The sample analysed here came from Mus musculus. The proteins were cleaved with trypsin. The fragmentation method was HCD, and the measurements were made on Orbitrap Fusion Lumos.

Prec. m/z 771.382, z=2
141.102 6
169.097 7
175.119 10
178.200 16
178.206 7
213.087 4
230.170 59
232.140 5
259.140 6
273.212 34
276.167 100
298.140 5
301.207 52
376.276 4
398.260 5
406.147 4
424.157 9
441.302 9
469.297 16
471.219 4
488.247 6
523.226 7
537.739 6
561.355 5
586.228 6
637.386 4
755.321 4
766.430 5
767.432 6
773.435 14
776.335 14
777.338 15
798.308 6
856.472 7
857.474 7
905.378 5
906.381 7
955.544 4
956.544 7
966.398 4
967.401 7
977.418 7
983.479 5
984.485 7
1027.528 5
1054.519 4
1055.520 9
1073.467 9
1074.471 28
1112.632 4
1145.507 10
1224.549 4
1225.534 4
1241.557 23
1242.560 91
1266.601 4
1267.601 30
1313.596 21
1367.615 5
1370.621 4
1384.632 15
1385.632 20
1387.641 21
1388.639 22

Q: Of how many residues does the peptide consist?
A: It contains 13 residues.

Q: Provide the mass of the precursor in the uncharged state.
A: Evaluating 2 × (m/z − 1.00728) gives 1540.749 Da.

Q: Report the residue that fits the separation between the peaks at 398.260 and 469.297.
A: Observed 71.037, residue mass 71.037, matched to alanine (A).

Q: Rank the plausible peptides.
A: {"(+229.16)-APAPAEGC(+57.02)APDTR": "very high"}

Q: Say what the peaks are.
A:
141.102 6 unassigned
169.097 7 unassigned
175.119 10 y1
178.200 16 unassigned
178.206 7 unassigned
213.087 4 unassigned
230.170 59 whole tag
232.140 5 unassigned
259.140 6 y2-NH3
273.212 34 a1
276.167 100 y2
298.140 5 int(PAE)
301.207 52 b1
376.276 4 unassigned
398.260 5 b2
406.147 4 unassigned
424.157 9 unassigned
441.302 9 a3
469.297 16 b3
471.219 4 y4-NH3
488.247 6 y4
523.226 7 unassigned
537.739 6 unassigned
561.355 5 unassigned
586.228 6 int(PAEGC(+57.02)A)
637.386 4 b5
755.321 4 unassigned
766.430 5 b6
767.432 6 unassigned
773.435 14 unassigned
776.335 14 y7
777.338 15 unassigned
798.308 6 unassigned
856.472 7 unassigned
857.474 7 unassigned
905.378 5 y8
906.381 7 unassigned
955.544 4 unassigned
956.544 7 unassigned
966.398 4 unassigned
967.401 7 unassigned
977.418 7 unassigned
983.479 5 b8
984.485 7 unassigned
1027.528 5 unassigned
1054.519 4 b9
1055.520 9 unassigned
1073.467 9 y10
1074.471 28 unassigned
1112.632 4 unassigned
1145.507 10 unassigned
1224.549 4 unassigned
1225.534 4 unassigned
1241.557 23 y12
1242.560 91 unassigned
1266.601 4 b11
1267.601 30 unassigned
1313.596 21 unassigned
1367.615 5 unassigned
1370.621 4 unassigned
1384.632 15 unassigned
1385.632 20 unassigned
1387.641 21 unassigned
1388.639 22 unassigned

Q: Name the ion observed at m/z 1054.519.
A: m/z 1054.519 is due to b9, that is, the first 9 residues (APAPAEGCA), charge 1+.

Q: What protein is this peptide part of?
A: E3 ubiquitin-protein ligase RNF149 (Rnf149, Q3U2C5), residues 81 to 93.

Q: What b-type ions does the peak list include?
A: b1, b2, b3, b5, b6, b8, b9 and b11.

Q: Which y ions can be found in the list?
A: y1, y2, y4, y7, y8, y10 and y12.